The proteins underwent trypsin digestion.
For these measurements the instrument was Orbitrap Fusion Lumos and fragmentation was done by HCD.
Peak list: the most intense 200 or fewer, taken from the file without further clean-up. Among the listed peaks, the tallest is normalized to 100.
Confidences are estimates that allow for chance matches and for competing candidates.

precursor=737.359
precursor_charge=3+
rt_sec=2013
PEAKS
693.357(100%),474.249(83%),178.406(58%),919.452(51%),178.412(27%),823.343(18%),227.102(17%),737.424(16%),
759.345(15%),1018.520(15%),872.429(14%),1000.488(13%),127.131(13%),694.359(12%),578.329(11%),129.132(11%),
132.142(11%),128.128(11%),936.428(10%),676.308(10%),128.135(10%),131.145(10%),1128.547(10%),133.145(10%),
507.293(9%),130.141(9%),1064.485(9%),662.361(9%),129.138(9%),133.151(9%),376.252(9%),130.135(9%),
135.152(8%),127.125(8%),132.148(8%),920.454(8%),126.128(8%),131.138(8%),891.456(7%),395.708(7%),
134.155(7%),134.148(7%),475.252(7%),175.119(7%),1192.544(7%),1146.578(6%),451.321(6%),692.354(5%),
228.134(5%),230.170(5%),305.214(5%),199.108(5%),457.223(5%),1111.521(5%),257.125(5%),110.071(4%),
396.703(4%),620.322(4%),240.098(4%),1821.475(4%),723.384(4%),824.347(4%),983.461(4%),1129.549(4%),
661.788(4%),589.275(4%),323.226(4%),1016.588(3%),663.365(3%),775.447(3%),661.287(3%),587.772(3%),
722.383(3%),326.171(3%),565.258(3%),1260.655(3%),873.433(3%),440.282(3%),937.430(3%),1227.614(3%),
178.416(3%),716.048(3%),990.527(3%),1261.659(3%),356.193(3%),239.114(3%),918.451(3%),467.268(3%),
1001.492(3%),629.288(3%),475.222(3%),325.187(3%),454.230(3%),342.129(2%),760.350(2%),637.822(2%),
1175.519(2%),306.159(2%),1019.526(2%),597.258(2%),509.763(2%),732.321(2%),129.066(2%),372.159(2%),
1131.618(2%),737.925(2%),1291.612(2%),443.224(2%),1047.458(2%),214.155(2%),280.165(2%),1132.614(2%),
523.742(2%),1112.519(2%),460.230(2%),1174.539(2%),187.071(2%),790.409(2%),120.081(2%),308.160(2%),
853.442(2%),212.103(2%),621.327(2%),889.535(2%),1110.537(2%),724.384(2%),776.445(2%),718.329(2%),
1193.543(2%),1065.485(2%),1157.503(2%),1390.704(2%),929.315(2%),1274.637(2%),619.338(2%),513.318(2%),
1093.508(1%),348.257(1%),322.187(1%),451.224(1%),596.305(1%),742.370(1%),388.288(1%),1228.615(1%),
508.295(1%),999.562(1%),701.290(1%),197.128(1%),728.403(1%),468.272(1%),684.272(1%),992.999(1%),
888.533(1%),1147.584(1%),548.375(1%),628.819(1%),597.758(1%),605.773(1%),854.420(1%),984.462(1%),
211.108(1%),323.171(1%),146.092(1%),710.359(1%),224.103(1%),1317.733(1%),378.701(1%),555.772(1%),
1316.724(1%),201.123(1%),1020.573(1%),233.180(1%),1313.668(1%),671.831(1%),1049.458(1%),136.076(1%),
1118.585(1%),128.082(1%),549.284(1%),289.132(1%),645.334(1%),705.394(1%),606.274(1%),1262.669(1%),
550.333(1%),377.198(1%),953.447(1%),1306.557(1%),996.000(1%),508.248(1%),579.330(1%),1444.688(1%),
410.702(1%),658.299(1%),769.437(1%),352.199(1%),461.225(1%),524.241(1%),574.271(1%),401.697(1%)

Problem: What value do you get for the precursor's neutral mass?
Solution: In daltons, 2209.055, from (m/z − 1.00728) × 3.

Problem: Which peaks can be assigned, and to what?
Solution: 175.12 [y1 +R] | 306.16 [y2 +M] | 377.20 [y3 +A] | 474.25 [y4 +P] | 589.28 [y5 +D] | 676.31 [y6 +S] | 823.34 [y7 +M[+15.9949]] | 936.43 [y8 +I] | 1064.49 [y9 +Q] | 1192.54 [y10 +Q] | 1291.61 [y11 +V] | 376.25 [b1 +[+304.2071]-A] | 507.29 [b2 +M] | 578.33 [b3 +A] | 693.36 [b4 +D] | 790.41 [b5 +P] | 919.45 [b6 +E] | 1018.52 [b7 +V] | 1146.58 [b8 +Q] | 1274.64 [b9 +Q] | 289.13 [y2-NH3] | 457.22 [y4-NH3] | 658.30 [y6-H2O] | 759.35 [y7-CH4SO] | 872.43 [y8-CH4SO] | 1000.49 [y9-CH4SO] | 1047.46 [y9-NH3] | 523.74 [y9-H2O²⁺] | 1128.55 [y10-CH4SO] | 1174.54 [y10-H2O] | 1175.52 [y10-NH3] | 587.77 [y10-H2O²⁺] | 1227.61 [y11-CH4SO] | 348.26 [a1] | 550.33 [a3] | 891.46 [a6] | 990.53 [a7] | 1118.59 [a8] | 187.07 [int. AD] | 199.11 [int. PE-CO] | 227.10 [int. PE] | 228.13 [int. VQ] | 257.13 [int. QQ] | 308.16 [int. PEV-H2O] | 326.17 [int. PEV] | 342.13 [int. DPE] | 356.19 [int. VQQ] | 454.23 [int. PEVQ] | 305.21 [cleaved tag] | 126.13 [reporter ion] | 127.13 [reporter ion] | 127.13 [reporter ion] | 128.13 [reporter ion] | 128.14 [reporter ion] | 129.13 [reporter ion] | 129.14 [reporter ion] | 130.14 [reporter ion] | 130.14 [reporter ion] | 131.14 [reporter ion] | 131.15 [reporter ion] | 132.14 [reporter ion] | 132.15 [reporter ion] | 133.15 [reporter ion] | 133.15 [reporter ion] | 134.15 [reporter ion] | 134.16 [reporter ion] | 135.15 [reporter ion] | 475.25 [y4 13C] | 508.30 [b2 13C] | 524.24 [y9-H2O²⁺ 13C] | 579.33 [b3 13C] | 694.36 [b4 13C] | 760.35 [y7-CH4SO 13C] | 824.35 [y7 13C] | 873.43 [y8-CH4SO 13C] | 920.45 [b6 13C] | 937.43 [y8 13C] | 1001.49 [y9-CH4SO 13C] | 1019.53 [b7 13C] | 1065.49 [y9 13C] | 1129.55 [y10-CH4SO 13C] | 1147.58 [b8 13C] | 1193.54 [y10 13C] | 1228.62 [y11-CH4SO 13C]

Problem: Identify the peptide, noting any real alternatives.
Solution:
1) [+304.2071]-AMADPEVQQIM[+15.9949]SDPAMR (very strong)